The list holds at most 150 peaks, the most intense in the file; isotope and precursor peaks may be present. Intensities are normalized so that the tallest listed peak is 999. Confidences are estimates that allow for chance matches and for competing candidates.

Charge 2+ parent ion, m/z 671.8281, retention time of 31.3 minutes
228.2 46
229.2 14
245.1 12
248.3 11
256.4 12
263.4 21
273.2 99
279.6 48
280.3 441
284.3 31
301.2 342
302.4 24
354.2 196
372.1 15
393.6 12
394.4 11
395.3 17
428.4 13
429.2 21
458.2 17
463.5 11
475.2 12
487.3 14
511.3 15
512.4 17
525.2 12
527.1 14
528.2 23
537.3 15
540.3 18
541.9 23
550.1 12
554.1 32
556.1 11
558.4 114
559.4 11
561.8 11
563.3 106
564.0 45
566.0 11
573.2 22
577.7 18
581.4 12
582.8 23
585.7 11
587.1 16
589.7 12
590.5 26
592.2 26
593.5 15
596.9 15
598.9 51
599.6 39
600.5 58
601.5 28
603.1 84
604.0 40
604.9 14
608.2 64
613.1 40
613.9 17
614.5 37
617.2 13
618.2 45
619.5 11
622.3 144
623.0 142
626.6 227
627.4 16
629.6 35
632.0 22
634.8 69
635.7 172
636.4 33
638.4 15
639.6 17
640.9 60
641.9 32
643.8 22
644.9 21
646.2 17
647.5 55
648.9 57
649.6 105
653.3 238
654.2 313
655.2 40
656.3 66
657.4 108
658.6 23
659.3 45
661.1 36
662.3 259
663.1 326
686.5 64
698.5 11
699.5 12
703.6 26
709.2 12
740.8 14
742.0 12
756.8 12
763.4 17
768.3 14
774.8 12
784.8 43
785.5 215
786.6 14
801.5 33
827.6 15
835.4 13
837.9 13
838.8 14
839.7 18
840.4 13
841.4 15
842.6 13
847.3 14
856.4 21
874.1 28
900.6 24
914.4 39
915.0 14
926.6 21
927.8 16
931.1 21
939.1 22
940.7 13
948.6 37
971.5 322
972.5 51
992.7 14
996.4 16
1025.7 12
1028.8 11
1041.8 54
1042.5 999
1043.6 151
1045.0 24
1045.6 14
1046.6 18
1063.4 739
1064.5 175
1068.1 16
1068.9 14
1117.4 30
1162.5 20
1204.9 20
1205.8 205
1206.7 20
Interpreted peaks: 1042.5 y9, 1063.4 b9, 280.3 y2, 301.2 b2, 663.1 parent-H2O++, 971.5 y8, 785.5 y6, 1205.8 y10, 354.2 b3-H2O, 1064.5 b9 isotope, 1043.6 y9 isotope, 558.4 y4 or b5, 657.4 b6, 273.2 a2, 686.5 y5, 972.5 y8 isotope, 948.6 b8, 658.6 b6 isotope, 263.4 y2-NH3, 1206.7 y10 isotope, 786.6 y6 isotope
ID: HYAGEVQYDVR[Label:13C(6)] - secure, 99%
Chemical formula: C53[13C]6H85N17O19; Calculated mass: 1341.6409 Da; Precursor error: +0.6 ppm; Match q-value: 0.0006; Protein: Unconventional myosin-X (Myo10, F8VQB6); Location: 548-558; Taxon: Mus musculus

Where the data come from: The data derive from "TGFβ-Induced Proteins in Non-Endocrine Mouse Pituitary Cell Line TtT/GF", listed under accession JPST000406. The sample analysed here came from Mus musculus. The sample: strain: TtT/GF; material: cultured cells; silac mix: vehicle (light) and SB431542 TGFβ receptor I inhibitor (heavy); fraction: fraction 6. Digested with trypsin. Spectra from LTQ Orbitrap. Expect fragment mass errors of up to 0.5 m/z.